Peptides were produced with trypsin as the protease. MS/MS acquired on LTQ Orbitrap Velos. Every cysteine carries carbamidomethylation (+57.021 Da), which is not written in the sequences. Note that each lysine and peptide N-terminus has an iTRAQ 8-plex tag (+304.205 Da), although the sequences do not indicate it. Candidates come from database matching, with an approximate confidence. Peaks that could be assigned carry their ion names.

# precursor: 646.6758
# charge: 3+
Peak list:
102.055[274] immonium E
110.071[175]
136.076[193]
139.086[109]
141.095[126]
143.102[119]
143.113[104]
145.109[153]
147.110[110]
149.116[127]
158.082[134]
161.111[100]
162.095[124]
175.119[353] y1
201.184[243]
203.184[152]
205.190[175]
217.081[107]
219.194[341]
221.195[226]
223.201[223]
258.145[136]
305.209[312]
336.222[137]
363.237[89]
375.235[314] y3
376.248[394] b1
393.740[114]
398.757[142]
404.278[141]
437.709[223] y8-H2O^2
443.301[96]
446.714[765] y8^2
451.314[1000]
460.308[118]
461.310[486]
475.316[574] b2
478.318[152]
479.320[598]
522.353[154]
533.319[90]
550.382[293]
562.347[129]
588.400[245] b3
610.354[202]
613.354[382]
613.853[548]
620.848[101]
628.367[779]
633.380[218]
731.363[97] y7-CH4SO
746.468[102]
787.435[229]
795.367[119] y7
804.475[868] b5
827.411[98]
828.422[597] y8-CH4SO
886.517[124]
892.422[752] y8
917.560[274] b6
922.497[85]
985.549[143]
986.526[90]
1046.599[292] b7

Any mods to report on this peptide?
Yes, this peptide carries oxidation on M11.

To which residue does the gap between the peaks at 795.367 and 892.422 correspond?
Between the peaks lies a gap of 97.055, matching proline (P), for which the residue mass is 97.053.

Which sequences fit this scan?
AVLTDLEPGTM(ox)DSIR (0.99)

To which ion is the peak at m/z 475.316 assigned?
The peak at m/z 475.316 is the ion b2, which here means the first 2 residues (AV), charge 1+.

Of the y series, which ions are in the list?
y1, y3, y7 and y8.

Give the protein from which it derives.
Tubulin beta chain (PTTT1_LOCUS7008, A0A8J9X3H8), residues 41 to 55; it is shared, with other genes numbering 1.